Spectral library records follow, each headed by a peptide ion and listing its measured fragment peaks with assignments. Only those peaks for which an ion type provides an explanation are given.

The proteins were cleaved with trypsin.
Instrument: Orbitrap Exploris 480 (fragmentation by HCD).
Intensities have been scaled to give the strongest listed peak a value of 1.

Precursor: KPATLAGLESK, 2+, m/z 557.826
129.066;0.07 [AG internal]
129.102;0.92 [y1-H2O]
130.086;0.16 [y1-NH3]
141.102;0.14 [PA-CO internal]
147.113;0.23 [y1]
169.097;0.16 [PA internal]
209.129;0.06 [b2-NH3]
216.134;0.12 [y2-H2O]
226.155;0.28 [b2]
234.145;0.50 [y2]
270.145;0.11 [PAT internal]
279.181;0.09 [b3-H2O]
297.192;0.07 [b3]
345.175;0.08 [y3-H2O]
363.186;0.08 [y3]
484.774;0.10 [b10++]
493.779;0.28 [y10++]
533.292;0.20 [y5]
548.824;0.12 [p-H2O++]
604.330;0.32 [y6]
639.382;0.08 [b7]
717.414;0.17 [y7]
752.468;0.11 [b8]
818.461;0.31 [y8]
881.509;0.24 [b9]
889.497;0.48 [y9]
968.538;0.15 [b10]
986.551;1.00 [y10]
Confidence in the match: confident

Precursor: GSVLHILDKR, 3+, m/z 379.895
110.071;0.42 [immonium H]
117.066;0.31 [a2]
127.050;0.02 [b2-H2O]
143.597;0.02 [y2-NH3++]
145.060;0.19 [b2]
159.112;0.38 [SV-CO internal]
175.119;0.27 [y1]
185.165;0.10 [VL-CO internal]
187.107;0.05 [SV internal]
213.160;0.02 [VL internal]
223.155;0.26 [LH-CO internal]
226.119;0.05 [b3-H2O]
244.130;0.04 [b3]
251.150;0.49 [LH internal]
266.168;0.02 [y4++]
286.187;0.02 [y2-NH3]
303.213;1.00 [y2]
331.879;0.02 [y8+++]
350.218;0.18 [VLH internal]
360.888;0.02 [y9+++]
364.234;0.13 [LHI internal]
373.893;0.03 [p-H2O+++]
391.237;0.60 [y6++]
418.240;0.11 [y3]
437.247;0.02 [SVLH internal]
447.779;0.34 [y7++]
463.301;0.03 [VLHI internal]
476.263;0.04 [b5-H2O]
479.261;0.18 [HILD internal]
497.314;0.09 [y8++]
497.815;0.09 [y8++ isotope]
531.324;0.33 [y4]
540.830;0.02 [y9++]
541.330;0.02 [y9++ isotope]
607.355;0.03 [b6]
644.408;0.60 [y5]
781.466;0.15 [y6]
Confidence in the match: confident

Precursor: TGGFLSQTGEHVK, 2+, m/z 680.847
110.071;0.03 [immonium H]
120.081;0.33 [immonium F]
129.102;0.03 [y1-H2O]
130.086;0.04 [y1-NH3]
131.081;0.06 [a2]
147.112;0.06 [y1]
159.076;0.15 [b2]
177.102;0.09 [GF-CO internal]
205.097;0.05 [GF internal]
216.098;0.44 [b3]
233.164;0.05 [FL-CO internal]
237.135;0.04 [HV internal]
246.181;0.06 [y2]
261.160;0.02 [FL internal]
262.118;0.08 [GGF internal]
329.181;0.02 [LSQ internal]
335.171;0.50 [a4]
345.155;0.04 [b4-H2O]
363.165;0.28 [b4]
375.201;0.04 [GGFL internal]
383.239;0.13 [y3]
423.198;0.04 [GEHV internal]
448.254;0.11 [a5]
458.239;0.07 [b5-H2O]
476.249;0.08 [b5]
499.766;0.03 [y9++]
512.279;0.02 [y4]
569.304;0.12 [y5]
573.300;0.03 [y10++]
601.811;0.04 [y11++]
630.322;0.05 [y12++]
670.351;0.28 [y6]
671.842;0.04 [p-H2O++]
780.399;0.06 [y7-H2O]
781.384;0.12 [y7-NH3]
798.409;0.15 [y7]
832.390;0.02 [b9-NH3]
867.433;0.05 [y8-H2O]
868.422;0.05 [y8-NH3]
885.441;1.00 [y8]
980.511;0.05 [y9-H2O]
998.525;0.50 [y9]
1115.510;0.04 [b11]
1145.590;0.06 [y10]
1202.612;0.06 [y11]
1259.631;0.03 [y12]
Confidence in the match: confident